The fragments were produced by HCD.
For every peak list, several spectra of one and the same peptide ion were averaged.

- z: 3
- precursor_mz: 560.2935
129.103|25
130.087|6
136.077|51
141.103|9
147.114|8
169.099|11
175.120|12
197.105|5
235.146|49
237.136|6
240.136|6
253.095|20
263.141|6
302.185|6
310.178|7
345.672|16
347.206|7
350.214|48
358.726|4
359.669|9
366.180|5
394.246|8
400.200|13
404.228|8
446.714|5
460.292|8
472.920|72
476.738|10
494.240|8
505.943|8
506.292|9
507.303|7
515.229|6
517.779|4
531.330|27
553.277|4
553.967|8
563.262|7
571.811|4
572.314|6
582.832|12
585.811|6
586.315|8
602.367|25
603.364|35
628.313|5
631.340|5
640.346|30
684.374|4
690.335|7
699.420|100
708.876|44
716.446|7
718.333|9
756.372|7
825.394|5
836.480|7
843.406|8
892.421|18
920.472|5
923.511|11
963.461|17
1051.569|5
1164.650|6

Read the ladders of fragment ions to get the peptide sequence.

At charge 3+, a precursor m/z of 560.2935 gives a neutral mass of 1677.859 Da.

From the C-terminus, the y series, with water plus one proton (19.018) as its origin:
y1 175.120: +156.102 = R
y3 347.206: +172.086 = perhaps A + T (order unknown)
y4 460.292: +113.086 = L/I
y5 531.330: +71.038 = A
y6 602.367: +71.037 = A
y7 699.420: +97.053 = P
y8 836.480: +137.060 = H
y9 923.511: +87.031 = S
y10 1051.569: +128.058 = Q
y11 1164.650: +113.081 = L/I
Going from the last y ion to the whole peptide (MH+): 514.22 = unidentified residues

b series from the N-terminal end, starting value H+ (1.007):
b2 263.141: +262.134 = perhaps V + Y (order unknown)
b3 400.200: +137.059 = H
b4 515.229: +115.029 = D
b5 628.313: +113.084 = L/I
b6 756.372: +128.059 = Q
b7 843.406: +87.034 = S

What the steps support is (262.134 Da)HDLQSHPAAL(172.086 Da)R; they leave the rest open. I and L are not distinguished.

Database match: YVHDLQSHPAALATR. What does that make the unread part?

The gap of 262.134 is YV, calculated 262.132.
The gap of 172.086 is AT, calculated 172.085.
Its calculated mass is 1677.859 Da, and the precursor gives 1677.859.

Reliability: 0.99
Fragment ions: y7 699.420, y13 3+ 472.920, Y immonium 136.077, a2 235.146, y7 2+ 350.214, y13 2+ 708.876, y12 2+ 640.346, y5 531.330, y6 602.367, int HD 253.095, b3 400.200, y11 2+ 582.832, y1 175.120, y9 923.511, int PA 169.099, int PA-CO 141.103, y4 460.292, y14 3+ 505.943, b7 843.406, int HDLQ 494.240, y3 347.206, y8 836.480, b6 756.372, int VH 237.136, b2 263.141, int PAA 240.136, b4 515.229, y11 1164.650, int HDL 366.180, b5 628.313, b7-H2O 825.394, y12-H2O 2+ 631.340, y10 1051.569, y10-NH3 2+ 517.779